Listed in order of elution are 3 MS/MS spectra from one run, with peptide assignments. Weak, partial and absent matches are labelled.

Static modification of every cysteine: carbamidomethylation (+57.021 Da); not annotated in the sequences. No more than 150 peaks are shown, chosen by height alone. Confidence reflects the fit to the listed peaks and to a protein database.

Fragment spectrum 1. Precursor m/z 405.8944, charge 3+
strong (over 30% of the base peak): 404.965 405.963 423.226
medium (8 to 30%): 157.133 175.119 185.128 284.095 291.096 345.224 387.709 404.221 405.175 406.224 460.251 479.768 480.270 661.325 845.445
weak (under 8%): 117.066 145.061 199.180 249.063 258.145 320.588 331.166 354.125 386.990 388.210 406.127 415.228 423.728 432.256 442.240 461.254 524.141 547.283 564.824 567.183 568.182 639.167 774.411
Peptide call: GLVTASGASTPVR (tentative, 60%); alternatively anything else (tentative, 40%)
What each peak is: y1 = 175.119 | y8 = 774.411 | y8(2+) = 387.709 | y9(2+) = 423.226 | y8(2+) isotope = 388.210 | y9(2+) isotope = 423.728

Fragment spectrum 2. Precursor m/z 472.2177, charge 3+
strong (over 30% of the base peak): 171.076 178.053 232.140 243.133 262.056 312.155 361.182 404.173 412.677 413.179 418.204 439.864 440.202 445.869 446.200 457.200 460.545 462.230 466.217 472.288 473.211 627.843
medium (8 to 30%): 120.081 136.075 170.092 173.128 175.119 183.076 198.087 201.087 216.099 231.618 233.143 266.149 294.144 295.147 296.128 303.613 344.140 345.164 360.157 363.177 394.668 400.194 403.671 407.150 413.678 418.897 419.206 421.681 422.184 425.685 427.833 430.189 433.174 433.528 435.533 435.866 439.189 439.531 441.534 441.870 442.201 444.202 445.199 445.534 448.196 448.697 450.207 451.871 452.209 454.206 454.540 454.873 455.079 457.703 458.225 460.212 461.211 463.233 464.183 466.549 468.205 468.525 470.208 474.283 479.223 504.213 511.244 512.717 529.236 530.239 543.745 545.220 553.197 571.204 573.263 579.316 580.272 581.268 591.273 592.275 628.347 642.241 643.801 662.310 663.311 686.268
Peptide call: QSLEASLAETEGR, carrying an aluminium ion in place of three protons (+23.958 Da) at an undetermined site (good, 90%)
What each peak is: y1 = 175.119 | y2 = 232.140 | y3 = 361.182 | y4 = 462.230 | y4(2+) = 231.618 | y6 = 686.268 | b2 = 216.099 | b4 = 458.225 | y4-17 = 445.199 | y9-18(2+) = 470.208 | y11-18(2+) = 591.273 | b2-18 = 198.087 | b3-17 = 312.155 | p-18(3+) = 466.217 | y2 isotope = 233.143 | y4 isotope = 463.233 | p-18(3+) isotope = 466.549

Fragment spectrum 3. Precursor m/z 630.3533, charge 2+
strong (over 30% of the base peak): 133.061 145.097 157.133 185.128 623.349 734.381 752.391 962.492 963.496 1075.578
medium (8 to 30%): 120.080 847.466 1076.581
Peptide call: LALDIE[Dehydrated]IATYR (tentative, 45%); alternatively LALDLE[Dehydrated]IATYR (tentative, 45%); alternatively anything else (speculative, 10%)
What each peak is for the first candidate: y5 = 623.349 | y6 = 734.381 | y7 = 847.466 | y8 = 962.492 | y9 = 1075.578 | b2 = 185.128 | a2 = 157.133 | y8 isotope = 963.496 | y9 isotope = 1076.581

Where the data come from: Experimental condition: material: biological traces on historical clothing; extract: SDS-PAGE single band, trypsin digest. Proteins were cut into peptides with trypsin. Data were collected on Orbitrap Astral.